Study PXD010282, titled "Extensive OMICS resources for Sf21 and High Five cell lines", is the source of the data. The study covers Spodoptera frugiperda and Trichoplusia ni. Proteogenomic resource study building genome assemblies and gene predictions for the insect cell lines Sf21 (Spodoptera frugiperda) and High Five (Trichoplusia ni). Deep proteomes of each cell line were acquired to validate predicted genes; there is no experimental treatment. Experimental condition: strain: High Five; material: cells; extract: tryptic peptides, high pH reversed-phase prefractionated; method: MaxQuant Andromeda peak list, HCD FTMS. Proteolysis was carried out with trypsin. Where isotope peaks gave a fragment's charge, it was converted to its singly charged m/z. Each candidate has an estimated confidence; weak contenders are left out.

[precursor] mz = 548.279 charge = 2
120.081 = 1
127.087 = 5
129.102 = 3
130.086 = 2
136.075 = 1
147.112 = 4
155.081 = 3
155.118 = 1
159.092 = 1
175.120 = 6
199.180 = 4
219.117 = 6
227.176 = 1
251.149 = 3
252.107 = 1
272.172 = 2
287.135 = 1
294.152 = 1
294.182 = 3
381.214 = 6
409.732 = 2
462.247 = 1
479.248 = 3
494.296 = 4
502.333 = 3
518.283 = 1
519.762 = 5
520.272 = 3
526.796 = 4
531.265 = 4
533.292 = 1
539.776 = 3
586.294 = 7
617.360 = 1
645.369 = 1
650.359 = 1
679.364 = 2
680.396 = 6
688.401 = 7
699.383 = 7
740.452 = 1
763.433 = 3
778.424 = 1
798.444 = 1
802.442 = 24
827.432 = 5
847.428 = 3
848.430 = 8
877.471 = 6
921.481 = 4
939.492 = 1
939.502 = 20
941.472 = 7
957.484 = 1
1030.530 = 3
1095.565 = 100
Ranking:
- GPNM[Oxidation]SVLSFK, 99%
Theoretical neutral mass: 1094.5430 Da
Matched intensity: 20%
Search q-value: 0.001
Neutral mass: 1094.543 Da
Fragment annotation: 120.081 -> imm(F) | 127.087 -> a2 | 129.102 -> y1-H2O | 130.086 -> y1-NH3 | 147.112 -> y1 | 155.081 -> b2 | 294.182 -> y2 | 381.214 -> y3 | 494.296 -> y4 | 519.762 -> y9²⁺ | 680.396 -> y6 | 763.433 -> y7-CH4SO | 827.432 -> y7 | 877.471 -> y8-CH4SO | 941.472 -> y8